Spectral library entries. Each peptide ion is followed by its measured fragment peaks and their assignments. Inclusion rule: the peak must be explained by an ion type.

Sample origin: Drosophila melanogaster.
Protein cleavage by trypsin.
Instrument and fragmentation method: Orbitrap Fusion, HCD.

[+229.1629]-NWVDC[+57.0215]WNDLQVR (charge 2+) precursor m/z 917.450
- 230.170 | 100 whole tag;
- 175.119 | 45 y1;
- 515.329 | 41 y4;
- 344.212 | 32 b1;
- 1091.512 | 20 b6 M+1;
- 1090.506 | 19 b6;
- 159.091 | 18 imm W;
- 744.388 | 13 b4;
- 316.219 | 12 a1;
- 630.359 | 11 y5;
- 530.292 | 9 b2;
- 158.092 | 8 y1-17
Est. probability: 99%